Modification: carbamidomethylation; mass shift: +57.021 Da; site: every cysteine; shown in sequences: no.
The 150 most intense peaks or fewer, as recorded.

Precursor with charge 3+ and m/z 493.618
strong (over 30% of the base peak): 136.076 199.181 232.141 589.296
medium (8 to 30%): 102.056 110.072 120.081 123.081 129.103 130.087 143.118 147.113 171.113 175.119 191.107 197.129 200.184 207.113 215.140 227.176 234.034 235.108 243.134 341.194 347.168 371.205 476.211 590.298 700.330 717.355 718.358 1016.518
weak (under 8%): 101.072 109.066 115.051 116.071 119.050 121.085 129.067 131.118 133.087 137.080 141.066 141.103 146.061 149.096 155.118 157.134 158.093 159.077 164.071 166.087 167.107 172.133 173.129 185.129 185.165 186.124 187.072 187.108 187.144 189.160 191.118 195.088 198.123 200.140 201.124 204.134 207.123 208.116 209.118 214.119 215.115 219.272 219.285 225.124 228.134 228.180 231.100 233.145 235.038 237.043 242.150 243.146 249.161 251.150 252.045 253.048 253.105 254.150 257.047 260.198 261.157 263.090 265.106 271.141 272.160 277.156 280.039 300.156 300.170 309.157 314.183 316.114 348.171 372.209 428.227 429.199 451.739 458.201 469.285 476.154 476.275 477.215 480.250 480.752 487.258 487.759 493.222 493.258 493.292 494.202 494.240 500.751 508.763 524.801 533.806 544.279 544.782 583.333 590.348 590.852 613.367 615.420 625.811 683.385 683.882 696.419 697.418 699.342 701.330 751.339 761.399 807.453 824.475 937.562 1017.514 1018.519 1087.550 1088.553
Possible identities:
* LGELELQLK(gg)HGK (confidence 99%)
Modifications: a diglycine remnant of ubiquitin on K9; Chemical formula: C65H111N19O20; Explained intensity: 18%; Backbone bonds with an ion: 11 of 11; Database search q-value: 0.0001; Protein match: Focadhesin (FOCAD, Q5VW36); Position in protein: 909-920; Species: Homo sapiens; Precursor neutral mass: 1477.832 Da; Order not shown by the fragments: none
Explained peaks: 110.072: immonium H; 129.103: y1-H2O; 147.113: y1; 171.113: b2; 341.194: y3; 130.087: y1-NH3; 143.118: a2; 102.056: immonium E; 204.134: y2; 583.333: y4; 469.285: y7++; 683.385: y11++; 696.419: y5; 186.124: y2-H2O; 590.348: y9++; 101.072: immonium Q; 300.156: b3; 937.562: y7; 533.806: y8++; 824.475: y6; 524.801: y8-H2O++; 683.882: y11++ isotope; 697.418: y5 isotope; 272.160: a3; 807.453: y6-NH3; 187.108: y2-NH3; 590.852: y9++ isotope

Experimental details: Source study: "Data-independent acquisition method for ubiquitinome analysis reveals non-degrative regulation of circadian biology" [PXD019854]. Sample species: Homo sapiens. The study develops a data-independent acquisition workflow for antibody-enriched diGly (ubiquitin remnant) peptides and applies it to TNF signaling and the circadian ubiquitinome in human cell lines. Sample details: strain: U2OS; material: cells; treatment: MG132 (proteasome inhibitor); dose: 10 µM; time: 4 h; medium: DMEM with 10% fetal bovine serum; extract: diGly (K-ε-GG) antibody enrichment; fraction: pool P1. Digestion protease: trypsin. Spectra were acquired by HCD fragmentation; the instrument was Q Exactive.